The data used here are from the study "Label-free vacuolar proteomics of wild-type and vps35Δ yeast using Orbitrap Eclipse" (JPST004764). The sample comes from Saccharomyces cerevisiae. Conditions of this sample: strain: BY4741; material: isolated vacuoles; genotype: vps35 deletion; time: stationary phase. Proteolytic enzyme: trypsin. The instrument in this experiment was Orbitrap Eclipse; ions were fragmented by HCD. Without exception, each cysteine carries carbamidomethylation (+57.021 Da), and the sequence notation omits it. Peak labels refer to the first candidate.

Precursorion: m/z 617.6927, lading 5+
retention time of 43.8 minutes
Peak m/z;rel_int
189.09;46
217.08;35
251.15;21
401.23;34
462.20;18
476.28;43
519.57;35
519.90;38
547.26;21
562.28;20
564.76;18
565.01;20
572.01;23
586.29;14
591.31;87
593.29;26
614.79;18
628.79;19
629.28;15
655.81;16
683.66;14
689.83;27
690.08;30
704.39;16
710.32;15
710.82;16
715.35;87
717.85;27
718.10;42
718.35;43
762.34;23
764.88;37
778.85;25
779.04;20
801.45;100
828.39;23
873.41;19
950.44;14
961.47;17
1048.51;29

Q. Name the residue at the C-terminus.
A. It is arginine (R).

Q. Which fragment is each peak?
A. 189.09 [a2], 217.08 [b2], 251.15 [IH internal], 401.23 [y7(2+)], 462.20 [b8(2+)], 476.28 [y4], 519.57 [b13(3+)], 519.90 [b13(3+) 13C], 547.26 [b10(2+)], 591.31 [y5], 593.29 [y10(2+)], 628.79 [b11(2+)], 683.66 [y17(3+)], 704.39 [y6], 710.32 [b12(2+)], 710.82 [b12(2+) 13C], 715.35 [y12(2+)], 764.88 [y13(2+)], 778.85 [b13(2+)], 801.45 [y7], 828.39 [b14(2+)], 873.41 [y22(3+)], 950.44 [b16(2+)], 961.47 [y8], 1048.51 [y9]

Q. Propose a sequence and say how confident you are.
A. SEIHHFGDIGYYHVPFHSCPIDTSIR (99%)

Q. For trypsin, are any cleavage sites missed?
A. No missed sites.

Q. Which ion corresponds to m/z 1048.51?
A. Peak m/z 1048.51 -> y9: the last 9 residues (SCPIDTSIR), charge 1+.